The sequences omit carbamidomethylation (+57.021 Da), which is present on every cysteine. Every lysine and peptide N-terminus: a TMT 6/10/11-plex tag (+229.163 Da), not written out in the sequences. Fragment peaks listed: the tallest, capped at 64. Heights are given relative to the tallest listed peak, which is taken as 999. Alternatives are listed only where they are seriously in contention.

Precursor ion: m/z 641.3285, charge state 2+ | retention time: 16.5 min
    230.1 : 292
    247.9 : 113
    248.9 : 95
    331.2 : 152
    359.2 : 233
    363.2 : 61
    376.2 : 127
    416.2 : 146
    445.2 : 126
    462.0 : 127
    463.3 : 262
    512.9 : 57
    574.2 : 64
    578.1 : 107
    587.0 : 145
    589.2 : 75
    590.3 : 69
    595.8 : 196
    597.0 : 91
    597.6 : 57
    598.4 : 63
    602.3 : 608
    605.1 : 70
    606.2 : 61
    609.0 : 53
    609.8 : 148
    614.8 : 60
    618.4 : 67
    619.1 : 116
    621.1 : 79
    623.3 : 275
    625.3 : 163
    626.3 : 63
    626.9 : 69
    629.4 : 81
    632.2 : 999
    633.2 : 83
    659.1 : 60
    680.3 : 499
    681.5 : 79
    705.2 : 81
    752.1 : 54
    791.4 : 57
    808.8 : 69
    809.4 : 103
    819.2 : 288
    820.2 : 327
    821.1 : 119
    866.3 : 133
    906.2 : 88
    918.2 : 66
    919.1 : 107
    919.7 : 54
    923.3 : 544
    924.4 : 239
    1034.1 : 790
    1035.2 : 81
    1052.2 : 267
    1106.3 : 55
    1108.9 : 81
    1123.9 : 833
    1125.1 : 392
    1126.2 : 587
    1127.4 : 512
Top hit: EGGEGCSK [0.99]
Molecular formula: C46[13C]8H90N12[15N]2O19S; Calculated mass: 1280.6436 Da; Precursor error: -0.9 ppm; Explained intensity: 40%; Bond coverage: 7 of 7; Species: Mus musculus; Measured neutral mass: 1280.642 Da; Residues whose order the peaks leave open: none
Interpreted peaks:
331.2 a1
359.2 b1
376.2 y1
416.2 b2
445.2 a3
463.3 y2
574.2 a4
602.3 b4
623.3 y3
632.2 precursor-H2O++
680.3 y4
681.5 y4 isotope
809.4 y5
819.2 b6
866.3 y6
923.3 y7
924.4 y7 isotope

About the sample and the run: The sample was obtained from Mus musculus. Sample details: material: jejunal tissue. Digestion of the proteins employed trypsin. Spectra were acquired by CID fragmentation; the instrument was Orbitrap Fusion Lumos. Fragment m/z values are accurate only to about 0.5.